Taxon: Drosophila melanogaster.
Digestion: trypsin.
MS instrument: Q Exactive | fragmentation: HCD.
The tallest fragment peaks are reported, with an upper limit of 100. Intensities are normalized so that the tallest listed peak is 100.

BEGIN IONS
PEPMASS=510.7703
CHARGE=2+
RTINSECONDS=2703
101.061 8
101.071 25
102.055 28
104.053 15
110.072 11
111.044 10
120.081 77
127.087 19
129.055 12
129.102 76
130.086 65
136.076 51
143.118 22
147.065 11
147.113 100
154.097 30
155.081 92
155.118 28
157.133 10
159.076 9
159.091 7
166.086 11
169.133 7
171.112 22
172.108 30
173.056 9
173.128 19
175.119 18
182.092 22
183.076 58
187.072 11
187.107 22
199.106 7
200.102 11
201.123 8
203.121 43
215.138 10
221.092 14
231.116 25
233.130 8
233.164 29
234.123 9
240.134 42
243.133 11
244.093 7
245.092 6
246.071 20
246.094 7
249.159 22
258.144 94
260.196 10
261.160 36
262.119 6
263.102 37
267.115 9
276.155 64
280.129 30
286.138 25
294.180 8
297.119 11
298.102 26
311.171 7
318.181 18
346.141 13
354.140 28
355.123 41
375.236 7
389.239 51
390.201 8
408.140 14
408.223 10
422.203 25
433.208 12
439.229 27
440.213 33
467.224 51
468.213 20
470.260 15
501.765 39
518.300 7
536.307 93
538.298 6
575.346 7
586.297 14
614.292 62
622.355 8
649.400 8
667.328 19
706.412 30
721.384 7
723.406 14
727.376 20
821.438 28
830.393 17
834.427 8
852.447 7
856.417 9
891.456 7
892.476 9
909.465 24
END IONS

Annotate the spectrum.
147.113	y1 +K
276.155	y2 +E
389.239	y3 +L
536.307	y4 +F
706.412	y6 +GI
821.438	y7 +D
892.476	y8 +A
200.102	b2 +QA
129.102	y1-H2O
130.086	y1-NH3
258.144	y2-H2O
518.300	y4-H2O
182.092	b2-H2O
183.076	b2-NH3
297.119	b3-H2O
298.102	b3-NH3
354.140	b4-H2O
355.123	b4-NH3
467.224	b5-H2O
468.213	b5-NH3
614.292	b6-H2O
727.376	b7-H2O
856.417	b8-H2O
101.071	a1
172.108	a2
501.765	parent-H2O 2+
143.118	internal-GI-CO
159.076	internal-AD-CO
171.112	internal-GI
173.056	internal-DG
187.072	internal-AD
215.138	internal-LE-CO
233.164	internal-IF-CO
243.133	internal-LE
244.093	internal-ADG
261.160	internal-IF
286.138	internal-DGI
318.181	internal-GIF
390.201	internal-FLE
433.208	internal-DGIF
102.055	imm E
120.081	imm F

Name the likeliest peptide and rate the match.
QADGIFLEK
Assignment confidence: 99%
Could also be: nothing close

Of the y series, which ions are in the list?
y1, y2, y3, y4, y6, y7 and y8.

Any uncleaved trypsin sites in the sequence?
None.